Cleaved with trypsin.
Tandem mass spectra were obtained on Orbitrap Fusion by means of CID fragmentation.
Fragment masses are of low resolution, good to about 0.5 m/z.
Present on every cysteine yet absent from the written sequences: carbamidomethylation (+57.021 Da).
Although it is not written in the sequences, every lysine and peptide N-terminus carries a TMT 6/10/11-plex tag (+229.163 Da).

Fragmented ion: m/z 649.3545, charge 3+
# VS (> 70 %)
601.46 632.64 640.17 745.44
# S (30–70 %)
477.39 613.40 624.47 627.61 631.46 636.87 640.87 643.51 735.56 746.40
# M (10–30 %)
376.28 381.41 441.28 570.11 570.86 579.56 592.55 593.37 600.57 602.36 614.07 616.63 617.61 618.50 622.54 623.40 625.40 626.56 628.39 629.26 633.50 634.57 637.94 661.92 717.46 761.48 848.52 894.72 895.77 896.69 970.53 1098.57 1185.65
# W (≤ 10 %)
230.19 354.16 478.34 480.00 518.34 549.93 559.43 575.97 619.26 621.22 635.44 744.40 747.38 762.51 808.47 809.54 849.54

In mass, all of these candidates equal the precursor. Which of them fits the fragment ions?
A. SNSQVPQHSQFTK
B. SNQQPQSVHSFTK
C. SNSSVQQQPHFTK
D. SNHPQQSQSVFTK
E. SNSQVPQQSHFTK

SNSQVPQQSHFTK, option E.

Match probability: 0.99
Peaks accounted for:
230.19,y2-H2O^2+
376.28,y1
381.41,y4^2+
477.39,y2
478.34,y2 isotope
518.34,b3
549.93,b8^2+
601.46,y8^2+
624.47,y3
625.40,y3 isotope
643.51,p-H2O^3+
661.92,b10^2+
717.46,a5
735.56,b11^2+
745.44,b5
746.40,b5 isotope
761.48,y4
762.51,y4 isotope
848.52,y5
849.54,y5 isotope
970.53,b7
1098.57,b8
1185.65,b9